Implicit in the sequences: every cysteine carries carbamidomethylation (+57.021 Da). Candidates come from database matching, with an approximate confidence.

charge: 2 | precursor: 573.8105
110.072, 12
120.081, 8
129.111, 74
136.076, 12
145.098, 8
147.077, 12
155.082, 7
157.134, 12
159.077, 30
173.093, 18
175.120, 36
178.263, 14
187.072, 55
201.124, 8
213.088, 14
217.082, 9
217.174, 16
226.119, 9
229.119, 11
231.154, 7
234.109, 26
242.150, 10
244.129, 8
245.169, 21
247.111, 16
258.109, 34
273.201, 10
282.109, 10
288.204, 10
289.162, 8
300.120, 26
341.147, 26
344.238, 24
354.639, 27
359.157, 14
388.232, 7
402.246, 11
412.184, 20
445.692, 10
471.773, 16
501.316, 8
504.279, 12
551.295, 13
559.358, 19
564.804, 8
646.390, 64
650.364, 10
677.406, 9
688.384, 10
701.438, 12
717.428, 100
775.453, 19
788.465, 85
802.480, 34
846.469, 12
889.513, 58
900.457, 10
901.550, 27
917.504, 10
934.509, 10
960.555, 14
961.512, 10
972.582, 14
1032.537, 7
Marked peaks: AT-CO internal 145.098; AT-H2O internal 155.082; a2 159.077; AT internal 173.093; y1 175.120; b2 187.072; AAT-H2O internal 226.119; AAT internal 244.129; b3 258.109; y2 288.204; b4-H2O 341.147; b4 359.157; b5-H2O 412.184; y10-H2O^2+ 471.773; y5 559.358; parent-H2O^2+ 564.804; y6 646.390; y7 717.428; y8 788.465; y9 889.513; y10 960.555
Top candidate: DAATAASSALLR (confidence 99%)
Mods: none | Theoretical neutral mass: 1145.6041 Da | Precursor mass error: +2.1 ppm | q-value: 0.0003 | Organism: Rhizobium etli | Residues the ladder does not order: D1-A2, S8-L10

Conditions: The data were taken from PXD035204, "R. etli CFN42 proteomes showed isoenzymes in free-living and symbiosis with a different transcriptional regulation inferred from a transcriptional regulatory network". Sample source (organism): Rhizobium etli CFN 42. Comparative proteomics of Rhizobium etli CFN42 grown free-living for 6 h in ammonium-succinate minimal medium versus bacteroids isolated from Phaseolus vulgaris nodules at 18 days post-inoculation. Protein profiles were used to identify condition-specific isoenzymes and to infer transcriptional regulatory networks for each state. Cleavage enzyme: trypsin. Fragment spectra were generated by HCD and measured on LTQ.